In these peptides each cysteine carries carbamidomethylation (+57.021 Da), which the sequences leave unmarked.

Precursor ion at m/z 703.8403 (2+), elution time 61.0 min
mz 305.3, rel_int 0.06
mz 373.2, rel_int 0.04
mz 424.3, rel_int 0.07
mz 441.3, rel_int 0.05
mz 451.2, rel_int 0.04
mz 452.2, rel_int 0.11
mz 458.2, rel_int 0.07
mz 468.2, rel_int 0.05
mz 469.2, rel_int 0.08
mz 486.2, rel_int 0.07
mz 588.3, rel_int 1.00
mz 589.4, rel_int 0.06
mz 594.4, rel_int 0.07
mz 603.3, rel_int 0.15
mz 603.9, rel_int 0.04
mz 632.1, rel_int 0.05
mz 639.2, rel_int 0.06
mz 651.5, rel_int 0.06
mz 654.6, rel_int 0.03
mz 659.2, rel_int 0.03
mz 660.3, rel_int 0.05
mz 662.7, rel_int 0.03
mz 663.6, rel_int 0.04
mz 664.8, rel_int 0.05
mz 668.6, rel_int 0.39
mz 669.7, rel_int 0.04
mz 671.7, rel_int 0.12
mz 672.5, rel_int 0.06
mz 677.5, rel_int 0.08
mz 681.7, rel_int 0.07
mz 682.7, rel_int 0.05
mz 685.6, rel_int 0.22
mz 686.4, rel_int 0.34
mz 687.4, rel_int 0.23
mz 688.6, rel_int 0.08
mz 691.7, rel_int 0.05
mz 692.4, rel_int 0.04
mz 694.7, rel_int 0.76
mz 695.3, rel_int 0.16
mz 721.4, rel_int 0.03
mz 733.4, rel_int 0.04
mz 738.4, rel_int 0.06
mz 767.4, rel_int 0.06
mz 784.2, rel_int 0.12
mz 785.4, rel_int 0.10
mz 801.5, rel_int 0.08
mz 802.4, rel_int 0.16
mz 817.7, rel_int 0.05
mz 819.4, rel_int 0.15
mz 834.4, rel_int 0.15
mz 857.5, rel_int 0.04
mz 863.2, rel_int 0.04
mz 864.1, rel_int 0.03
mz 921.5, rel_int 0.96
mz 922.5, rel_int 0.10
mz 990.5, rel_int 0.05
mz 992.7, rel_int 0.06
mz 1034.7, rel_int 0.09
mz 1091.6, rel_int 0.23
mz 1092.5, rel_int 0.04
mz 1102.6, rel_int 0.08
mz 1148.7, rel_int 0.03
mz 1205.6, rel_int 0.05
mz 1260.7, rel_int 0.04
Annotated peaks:
y3	305.3
y5	588.3
y6	687.4
y7	834.4
y8	921.5
y9	1034.7
y10	1091.6
y11	1205.6
y11^2	603.3
y12^2	660.3
b4	373.2
b5	486.2
b8	819.4
b10	1102.6
b12	1260.7
y8-H2O^2	452.2
b5-H2O	468.2
b5-NH3	469.2
b8-H2O	801.5
b8-NH3	802.4
a5	458.2
prec-H2O^2	694.7
y5 13C	589.4
y6 13C	688.6
y8 13C	922.5
y10 13C	1092.5
Top hit: SNNGLSM(+15.99)VPWGTK, very strong
Mods: oxidation on M7 | Molecular formula: C60H95N17O20S | Theoretical neutral mass: 1405.6660 Da | Intensity explained: 62% | Backbone bonds with an ion: 10 of 12 | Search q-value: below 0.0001

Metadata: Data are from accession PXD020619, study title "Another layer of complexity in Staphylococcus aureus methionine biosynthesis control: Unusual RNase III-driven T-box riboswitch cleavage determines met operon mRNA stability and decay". The specimen is from Staphylococcus aureus subsp. aureus str. Newman. Glass-bead lysis, TCEP reduction, iodoacetamide alkylation, tryptic in-solution digest, C18 ZipTip desalting; nanoLC (20 cm C18, 180 min acetonitrile gradient) on Orbitrap Elite/Velos Pro, full scan at 60,000 resolution, top-20 CID MS/MS in ion trap. Recorded for this sample: strain: Newman; material: cells; medium: chemically defined medium without methionine; treatment: methionine addition after methionine deprivation; dose: 10 mM methionine; time: 60 min after methionine addition; method: Orbitrap Elite, label-free. For digestion, trypsin was used. Which fragmentation method? CID. Fragment m/z values are accurate only to about 0.5.